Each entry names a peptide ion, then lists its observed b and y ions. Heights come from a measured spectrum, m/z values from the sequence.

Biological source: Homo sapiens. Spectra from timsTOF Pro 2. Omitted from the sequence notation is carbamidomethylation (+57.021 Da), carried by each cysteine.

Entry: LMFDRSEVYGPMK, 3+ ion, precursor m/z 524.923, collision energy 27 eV
278.153 (10.09) = y2
375.206 (24.32) = y3
432.228 (31.20) = y4
440.205 (4.59) = b7^2
533.771 (37.16) = y9^2
571.271 (18.35) = b9^2
591.285 (25.22) = y10^2
595.291 (25.68) = y5
664.819 (100.00) = y11^2
694.359 (18.35) = y6
730.339 (78.91) = y12^2
879.403 (24.32) = b7
1198.556 (4.59) = b10

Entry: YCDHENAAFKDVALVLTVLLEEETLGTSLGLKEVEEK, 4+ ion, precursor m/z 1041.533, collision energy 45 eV
504.266 (62.06) = y4
676.272 (16.09) = b11^2
725.806 (100.00) = b12^2
761.325 (65.53) = b13^2
867.401 (42.53) = b15^2
923.943 (43.68) = b16^2
945.981 (28.74) = y17^2
961.347 (12.65) = b8
974.467 (24.13) = b17^2
1002.523 (13.79) = y18^2
1044.594 (11.49) = y9
1059.065 (65.53) = y19^2
1108.415 (43.68) = b9
1137.085 (24.13) = b20^2
1159.123 (48.27) = y21^2
1215.665 (11.49) = y22^2
1232.673 (45.97) = y11
1265.199 (28.74) = y23^2
1321.741 (59.77) = y24^2
1351.537 (44.82) = b11
1357.260 (50.59) = y25^2

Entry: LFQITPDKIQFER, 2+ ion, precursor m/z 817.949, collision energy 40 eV
261.160 (44.14) = b2
389.218 (100.00) = b3
451.230 (9.01) = y3
502.302 (49.56) = b4
579.289 (69.38) = y4
603.350 (60.35) = b5
692.373 (36.94) = y5
820.468 (9.01) = y6
935.495 (12.61) = y7
1032.547 (68.46) = y8
1133.595 (76.56) = y9
1246.679 (9.01) = y10
1374.738 (18.92) = y11

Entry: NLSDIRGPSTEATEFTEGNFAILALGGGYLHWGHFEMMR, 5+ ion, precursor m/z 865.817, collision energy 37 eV
430.193 (20.00) = b4
437.200 (38.18) = y3
585.791 (100.00) = b11^2
671.833 (89.11) = b13^2
672.310 (54.54) = y10^2
839.374 (43.63) = y14^2
895.916 (39.99) = y15^2
931.435 (39.99) = y16^2
987.977 (52.73) = y17^2
1010.466 (21.81) = b19^2
1080.037 (56.35) = y19^2
1084.000 (90.92) = b20^2
1093.471 (18.18) = y8
1241.612 (20.00) = b12
1342.660 (76.37) = b13
1354.149 (18.18) = y24^2

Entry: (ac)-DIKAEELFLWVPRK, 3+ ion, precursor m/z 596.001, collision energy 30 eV
300.155 (38.09) = b5^2
728.346 (100.00) = b6
814.980 (39.67) = y13^2
1058.651 (47.61) = y8
1387.773 (61.91) = y11

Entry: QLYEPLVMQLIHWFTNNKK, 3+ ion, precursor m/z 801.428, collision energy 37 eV
275.208 (24.78) = y2
389.251 (10.62) = y3
405.213 (91.16) = b3
469.248 (22.12) = y7^2
503.294 (21.24) = y4
534.256 (44.24) = b4
537.778 (43.36) = y8^2
604.341 (66.36) = y5
714.891 (20.35) = y11^2
751.410 (10.62) = y6
780.411 (93.80) = y12^2
829.945 (17.70) = y13^2
886.487 (17.70) = y14^2
935.014 (100.00) = y15^2
937.489 (21.24) = y7
974.502 (43.36) = b8
999.535 (36.28) = y16^2
1074.548 (46.90) = y8
1081.067 (62.84) = y17^2
1102.560 (8.85) = b9
1187.632 (39.82) = y9
1559.815 (28.32) = y12

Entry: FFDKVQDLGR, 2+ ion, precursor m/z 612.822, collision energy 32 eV
345.224 (13.70) = y3
410.171 (52.05) = b3
460.251 (79.44) = y4
538.266 (93.16) = b4
588.310 (43.85) = y5
637.334 (15.06) = b5
687.378 (100.00) = y6
815.473 (58.89) = y7
880.420 (15.06) = b7
930.500 (32.89) = y8
1077.569 (76.71) = y9

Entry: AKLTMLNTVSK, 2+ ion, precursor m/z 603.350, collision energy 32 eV
313.223 (76.17) = b3
414.271 (45.24) = b4
434.261 (57.13) = y4
545.312 (38.09) = b5
548.304 (11.90) = y5
658.396 (100.00) = b6
661.388 (50.00) = y6
792.428 (39.28) = y7
893.476 (53.56) = y8
972.555 (23.80) = b9
1006.560 (73.83) = y9
1059.587 (26.20) = b10